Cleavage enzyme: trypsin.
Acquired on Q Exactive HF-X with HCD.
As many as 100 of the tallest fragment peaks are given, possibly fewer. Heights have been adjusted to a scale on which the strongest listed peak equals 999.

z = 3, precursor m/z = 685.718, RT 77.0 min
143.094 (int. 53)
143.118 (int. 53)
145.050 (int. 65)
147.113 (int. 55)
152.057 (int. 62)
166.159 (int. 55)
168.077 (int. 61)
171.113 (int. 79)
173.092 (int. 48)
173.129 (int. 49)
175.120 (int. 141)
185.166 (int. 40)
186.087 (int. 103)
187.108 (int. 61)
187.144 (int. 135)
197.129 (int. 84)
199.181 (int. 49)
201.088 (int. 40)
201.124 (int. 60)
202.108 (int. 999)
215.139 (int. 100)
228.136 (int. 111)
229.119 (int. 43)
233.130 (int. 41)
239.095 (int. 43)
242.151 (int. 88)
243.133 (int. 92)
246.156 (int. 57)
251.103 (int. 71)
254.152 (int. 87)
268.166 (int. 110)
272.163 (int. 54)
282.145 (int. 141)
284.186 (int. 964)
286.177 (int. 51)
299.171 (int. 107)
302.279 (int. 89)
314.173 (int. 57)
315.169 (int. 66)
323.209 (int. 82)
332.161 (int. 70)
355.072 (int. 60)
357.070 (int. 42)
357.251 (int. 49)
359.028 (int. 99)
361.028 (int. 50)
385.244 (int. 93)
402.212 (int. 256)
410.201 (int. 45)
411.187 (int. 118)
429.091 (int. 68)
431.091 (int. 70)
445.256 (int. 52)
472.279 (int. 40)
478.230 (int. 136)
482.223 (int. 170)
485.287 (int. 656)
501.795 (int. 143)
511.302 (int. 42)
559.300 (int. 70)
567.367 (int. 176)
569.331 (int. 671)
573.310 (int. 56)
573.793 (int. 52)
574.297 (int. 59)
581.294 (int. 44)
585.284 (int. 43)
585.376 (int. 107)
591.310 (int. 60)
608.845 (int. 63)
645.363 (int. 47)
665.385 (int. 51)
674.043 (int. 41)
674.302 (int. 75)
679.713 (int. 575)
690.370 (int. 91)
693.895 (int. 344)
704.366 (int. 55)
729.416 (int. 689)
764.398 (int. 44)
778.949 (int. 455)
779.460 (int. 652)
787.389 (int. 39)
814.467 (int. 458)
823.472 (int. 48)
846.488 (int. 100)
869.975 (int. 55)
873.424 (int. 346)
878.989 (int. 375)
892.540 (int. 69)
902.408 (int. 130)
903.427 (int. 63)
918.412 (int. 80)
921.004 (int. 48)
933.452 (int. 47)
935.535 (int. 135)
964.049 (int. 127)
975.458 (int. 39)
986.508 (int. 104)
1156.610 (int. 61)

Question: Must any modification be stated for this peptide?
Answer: No, nothing to report.

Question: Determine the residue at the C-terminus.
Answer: The residue is arginine (R).

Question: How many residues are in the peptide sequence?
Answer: A total of 20 residues.

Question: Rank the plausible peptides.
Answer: QGLEAVAGLVDRPTAFVVGR
Probability: 99%
Next best: none

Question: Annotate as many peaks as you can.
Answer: {"168.08": "b2-H2O", "175.12": "y1", "186.09": "b2", "228.14": "int VAG", "242.15": "int AVA", "282.15": "b3-NH3", "299.17": "b3", "314.17": "int LEA", "410.20": "b4-H2O", "411.19": "b4-NH3", "482.22": "b5-NH3", "501.80": "y9++", "581.29": "b6-NH3", "608.85": "y11++", "665.39": "y12++", "679.71": "p-H2O+++", "693.90": "y13++", "729.42": "y14++", "778.95": "y15++", "814.47": "y16++", "846.49": "y8", "869.98": "y17-H2O++", "878.99": "y17++", "935.54": "y18++", "964.05": "y19++"}

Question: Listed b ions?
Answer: b2 and b3.

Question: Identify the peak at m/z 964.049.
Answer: The ion y19++ gives the peak at m/z 964.049; it corresponds to the last 19 residues (GLEAVAGLVDRPTAFVVGR), charge 2+.

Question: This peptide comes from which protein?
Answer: ND11 homolog, NADH dehydrogenase (Ubiquinone) subunit 11 (ND11, D8LJZ5), residues 192 to 211.